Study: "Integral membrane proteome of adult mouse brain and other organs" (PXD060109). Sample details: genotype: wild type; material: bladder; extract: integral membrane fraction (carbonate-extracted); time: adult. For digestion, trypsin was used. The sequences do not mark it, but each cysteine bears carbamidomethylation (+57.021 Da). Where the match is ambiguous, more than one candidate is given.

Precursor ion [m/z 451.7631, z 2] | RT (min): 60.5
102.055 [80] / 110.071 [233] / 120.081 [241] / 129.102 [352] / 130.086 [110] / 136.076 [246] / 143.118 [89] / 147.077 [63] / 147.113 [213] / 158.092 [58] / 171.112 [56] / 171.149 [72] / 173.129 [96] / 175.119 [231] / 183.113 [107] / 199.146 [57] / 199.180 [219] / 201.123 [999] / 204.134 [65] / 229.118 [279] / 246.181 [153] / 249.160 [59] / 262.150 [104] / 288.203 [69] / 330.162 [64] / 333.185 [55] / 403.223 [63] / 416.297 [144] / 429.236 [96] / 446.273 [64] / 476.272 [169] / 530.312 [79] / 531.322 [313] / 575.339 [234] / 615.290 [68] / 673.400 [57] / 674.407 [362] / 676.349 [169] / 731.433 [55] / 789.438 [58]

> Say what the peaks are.
147.11 y1 +K, 246.18 y2 +V, 476.27 y4 +TE, 575.34 y5 +V, 674.41 y6 +V, 229.12 b2 +DI, 129.10 y1-18, 130.09 y1-17, 201.12 a2, 429.24 internal-VVTE, 102.06 imm. E

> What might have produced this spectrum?
DIVVTEVK [0.99]

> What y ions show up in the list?
y1, y2, y4, y5 and y6.

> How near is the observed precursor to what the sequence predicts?
Taking 451.7633 as the calculated m/z, the error equals -0.4 ppm.

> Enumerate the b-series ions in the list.
b2.